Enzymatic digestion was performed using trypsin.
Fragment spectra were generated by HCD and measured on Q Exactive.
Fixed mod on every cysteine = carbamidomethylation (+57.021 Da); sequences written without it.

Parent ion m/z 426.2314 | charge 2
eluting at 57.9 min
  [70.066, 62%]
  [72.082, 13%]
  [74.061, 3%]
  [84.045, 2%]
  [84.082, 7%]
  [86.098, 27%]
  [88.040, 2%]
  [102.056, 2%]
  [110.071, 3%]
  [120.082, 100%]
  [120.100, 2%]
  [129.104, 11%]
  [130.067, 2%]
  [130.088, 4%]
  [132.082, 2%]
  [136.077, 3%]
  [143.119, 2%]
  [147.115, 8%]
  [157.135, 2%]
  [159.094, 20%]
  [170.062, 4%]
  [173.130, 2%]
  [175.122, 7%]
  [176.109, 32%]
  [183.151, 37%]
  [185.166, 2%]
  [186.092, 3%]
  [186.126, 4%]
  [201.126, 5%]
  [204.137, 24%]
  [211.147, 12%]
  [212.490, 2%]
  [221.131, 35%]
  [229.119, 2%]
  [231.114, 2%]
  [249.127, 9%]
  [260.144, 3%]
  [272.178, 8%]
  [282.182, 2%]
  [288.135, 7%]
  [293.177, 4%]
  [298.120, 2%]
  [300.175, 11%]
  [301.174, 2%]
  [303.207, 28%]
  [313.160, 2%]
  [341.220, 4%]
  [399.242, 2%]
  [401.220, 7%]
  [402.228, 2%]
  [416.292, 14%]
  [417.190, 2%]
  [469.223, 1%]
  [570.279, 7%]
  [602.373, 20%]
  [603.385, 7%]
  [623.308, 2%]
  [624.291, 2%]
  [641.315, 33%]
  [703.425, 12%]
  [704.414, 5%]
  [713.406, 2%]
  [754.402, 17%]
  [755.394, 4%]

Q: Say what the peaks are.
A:
- y1 +R, 175.122
- y4 +TYM, 570.279
- y5 +A, 641.315
- y6 +L, 754.402
- b2 +PL, 211.147
- b3 +A, 282.182
- y5-H2O, 623.308
- y5-NH3, 624.291
- a2, 183.151
- P immonium, 70.066
- T immonium, 74.061
- L/I immonium, 86.098
- Y immonium, 136.077

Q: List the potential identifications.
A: PLATYMR
Probability: 0.98

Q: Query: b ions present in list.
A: b2 and b3.

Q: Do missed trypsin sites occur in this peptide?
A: Zero.

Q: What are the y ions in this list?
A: y1, y4, y5 and y6.

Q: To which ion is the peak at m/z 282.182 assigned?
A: The signal at m/z 282.182 is annotated b3: the first 3 residues (PLA), charge 1+.